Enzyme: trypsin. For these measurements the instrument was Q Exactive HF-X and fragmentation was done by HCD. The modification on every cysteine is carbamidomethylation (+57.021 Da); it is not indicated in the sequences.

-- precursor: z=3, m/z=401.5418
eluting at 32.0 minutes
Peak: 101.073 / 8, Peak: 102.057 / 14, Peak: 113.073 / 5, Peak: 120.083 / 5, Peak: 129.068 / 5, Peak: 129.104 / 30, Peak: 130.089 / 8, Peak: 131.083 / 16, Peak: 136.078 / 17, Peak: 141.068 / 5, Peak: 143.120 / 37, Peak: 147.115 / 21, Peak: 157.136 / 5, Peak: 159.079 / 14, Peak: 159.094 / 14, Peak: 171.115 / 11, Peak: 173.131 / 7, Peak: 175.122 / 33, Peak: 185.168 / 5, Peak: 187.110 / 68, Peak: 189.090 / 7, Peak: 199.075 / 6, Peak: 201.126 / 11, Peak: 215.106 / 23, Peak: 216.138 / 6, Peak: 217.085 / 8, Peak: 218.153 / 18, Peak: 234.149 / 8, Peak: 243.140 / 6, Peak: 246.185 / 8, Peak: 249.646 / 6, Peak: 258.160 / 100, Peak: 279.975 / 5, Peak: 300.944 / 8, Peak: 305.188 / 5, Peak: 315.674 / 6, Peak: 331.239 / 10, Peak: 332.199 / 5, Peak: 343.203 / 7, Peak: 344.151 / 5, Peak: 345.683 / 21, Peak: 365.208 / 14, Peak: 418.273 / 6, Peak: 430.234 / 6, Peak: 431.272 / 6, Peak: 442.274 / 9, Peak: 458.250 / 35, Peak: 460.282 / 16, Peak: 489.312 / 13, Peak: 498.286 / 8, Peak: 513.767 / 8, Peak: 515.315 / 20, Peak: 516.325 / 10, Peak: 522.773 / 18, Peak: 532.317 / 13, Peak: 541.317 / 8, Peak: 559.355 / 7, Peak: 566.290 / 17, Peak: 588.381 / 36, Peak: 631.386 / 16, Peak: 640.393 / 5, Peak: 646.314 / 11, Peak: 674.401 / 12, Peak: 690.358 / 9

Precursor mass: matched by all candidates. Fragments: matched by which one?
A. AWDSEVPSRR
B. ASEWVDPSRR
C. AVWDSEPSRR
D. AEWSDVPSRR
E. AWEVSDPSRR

(B)
Matches among the b and y ions: 4 for A, 9 for B, 5 for C, 5 for D and 5 for E.

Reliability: 0.99
Fragment assignments:
mz,ion
258.160,y4²⁺
458.250,y7²⁺
175.122,y1
515.315,y4
522.773,y8²⁺
566.290,y9²⁺
131.083,a2
159.079,b2
102.057,Imm-E
365.208,y6²⁺
159.094,Imm-W
513.767,y8-H2O²⁺
498.286,y4-NH3
315.674,y5²⁺
249.646,y4-NH3²⁺
141.068,b2-H2O